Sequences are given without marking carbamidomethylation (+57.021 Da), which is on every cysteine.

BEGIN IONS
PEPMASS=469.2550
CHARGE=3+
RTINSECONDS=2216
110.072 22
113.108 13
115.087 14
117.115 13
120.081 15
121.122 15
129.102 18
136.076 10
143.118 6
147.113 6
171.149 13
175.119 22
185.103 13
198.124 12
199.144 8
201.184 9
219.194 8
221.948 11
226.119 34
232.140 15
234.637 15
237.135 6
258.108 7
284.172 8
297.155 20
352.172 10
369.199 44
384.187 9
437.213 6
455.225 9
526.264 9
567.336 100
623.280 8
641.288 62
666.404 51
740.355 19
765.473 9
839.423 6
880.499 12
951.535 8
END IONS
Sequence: PQASAADVVVVHGR
Chance of being right: 0.99
Competing matches: none in contention
Modified residues: none
Molecular formula: C60H100N20O19
Monoisotopic mass: 1404.7474 Da
Precursor error: -3.0 ppm
Bond coverage: 12 of 13
Protein's organism: Homo sapiens
Residues the ladder does not order: P1-Q2
Ions assigned:
imm. H: 110.072
internal VV-CO: 171.149
y1: 175.119
y3²⁺: 185.103
a2: 198.124
internal VV: 199.144
b2: 226.119
y2: 232.140
y4²⁺: 234.637
internal VH: 237.135
internal AAD: 258.108
y5²⁺: 284.172
b3: 297.155
y3-NH3: 352.172
y3: 369.199
b4: 384.187
b5-H2O: 437.213
b5: 455.225
b6: 526.264
y5: 567.336
b7-H2O: 623.280
b7: 641.288
y6: 666.404
b8: 740.355
y7: 765.473
b9: 839.423
y8: 880.499
y9: 951.535

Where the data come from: The biological material was derived from Homo sapiens. Sample conditions: material: kidney tissue; method: LC-MS/MS, Q Exactive HF. Peptides were fragmented with HCD.